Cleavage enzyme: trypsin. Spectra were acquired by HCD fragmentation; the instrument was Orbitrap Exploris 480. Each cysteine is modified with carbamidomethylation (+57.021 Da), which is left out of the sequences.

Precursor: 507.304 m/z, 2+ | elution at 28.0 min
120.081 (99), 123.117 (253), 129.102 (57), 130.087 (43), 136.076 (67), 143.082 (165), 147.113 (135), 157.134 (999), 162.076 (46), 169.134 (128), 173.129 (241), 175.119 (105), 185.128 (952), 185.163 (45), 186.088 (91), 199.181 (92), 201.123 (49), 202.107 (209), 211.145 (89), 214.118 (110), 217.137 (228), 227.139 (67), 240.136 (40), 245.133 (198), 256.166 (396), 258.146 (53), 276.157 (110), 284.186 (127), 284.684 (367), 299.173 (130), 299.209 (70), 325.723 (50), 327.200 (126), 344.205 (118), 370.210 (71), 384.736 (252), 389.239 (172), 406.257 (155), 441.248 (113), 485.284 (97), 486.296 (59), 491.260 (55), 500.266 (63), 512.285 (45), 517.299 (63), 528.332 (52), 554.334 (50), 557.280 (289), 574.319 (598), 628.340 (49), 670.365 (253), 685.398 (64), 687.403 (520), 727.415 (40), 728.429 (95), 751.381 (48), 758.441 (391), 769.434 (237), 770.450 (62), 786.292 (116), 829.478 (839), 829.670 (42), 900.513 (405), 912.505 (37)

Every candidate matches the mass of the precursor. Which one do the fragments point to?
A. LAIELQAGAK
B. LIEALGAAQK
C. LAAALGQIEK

Answer: C

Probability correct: 99%
Marked peaks: 147.113 y1+ +K; 276.157 y2+ +E; 389.239 y3+ +I; 517.299 y4+ +Q; 574.319 y5+ +G; 687.403 y6+ +L; 344.205 y6++; 758.441 y7+ +A; 829.478 y8+ +A; 900.513 y9+ +A; 185.128 b2+ +LA; 256.166 b3+ +A; 327.200 b4+ +A; 129.102 y1-H2O+; 130.087 y1-NH3+; 258.146 y2-H2O+; 157.134 a2+; 299.209 a4+; 143.082 int AA; 186.088 int GQ; 214.118 int AAA; 299.173 int LGQ; 370.210 int ALGQ